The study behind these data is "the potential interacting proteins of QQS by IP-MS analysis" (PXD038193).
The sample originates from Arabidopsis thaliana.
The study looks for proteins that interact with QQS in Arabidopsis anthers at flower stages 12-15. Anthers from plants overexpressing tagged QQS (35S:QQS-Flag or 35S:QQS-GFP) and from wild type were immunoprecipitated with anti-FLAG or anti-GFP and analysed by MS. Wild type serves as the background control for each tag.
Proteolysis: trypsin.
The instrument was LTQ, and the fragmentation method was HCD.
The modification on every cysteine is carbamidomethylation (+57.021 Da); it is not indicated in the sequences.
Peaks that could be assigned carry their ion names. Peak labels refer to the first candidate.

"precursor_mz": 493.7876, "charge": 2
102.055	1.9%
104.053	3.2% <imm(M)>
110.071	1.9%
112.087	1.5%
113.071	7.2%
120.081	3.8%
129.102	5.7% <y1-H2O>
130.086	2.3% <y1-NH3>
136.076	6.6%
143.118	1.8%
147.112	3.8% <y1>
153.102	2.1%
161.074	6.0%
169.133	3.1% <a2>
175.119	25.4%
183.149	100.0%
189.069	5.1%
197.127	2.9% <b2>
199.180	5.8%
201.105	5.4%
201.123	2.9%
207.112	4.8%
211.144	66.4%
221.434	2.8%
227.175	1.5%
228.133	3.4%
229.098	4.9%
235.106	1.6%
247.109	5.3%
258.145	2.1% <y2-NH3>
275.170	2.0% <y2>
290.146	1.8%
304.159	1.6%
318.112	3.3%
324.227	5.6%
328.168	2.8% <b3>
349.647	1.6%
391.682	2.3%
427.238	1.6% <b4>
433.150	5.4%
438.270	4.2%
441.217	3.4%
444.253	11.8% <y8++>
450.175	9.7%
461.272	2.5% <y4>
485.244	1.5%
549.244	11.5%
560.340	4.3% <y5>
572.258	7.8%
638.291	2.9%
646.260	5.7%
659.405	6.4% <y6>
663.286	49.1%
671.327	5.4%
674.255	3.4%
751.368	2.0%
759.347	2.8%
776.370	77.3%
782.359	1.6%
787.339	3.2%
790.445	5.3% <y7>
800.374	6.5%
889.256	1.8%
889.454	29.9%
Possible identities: {"VPMVVSVQK": "90%"}
Molecular formula: C44H79N11O12S
Mass error: -2.4 ppm
Bonds covered: 7 of 8
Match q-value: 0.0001
Observed mass: 985.561 Da
Residues whose order the peaks leave open: S6-V7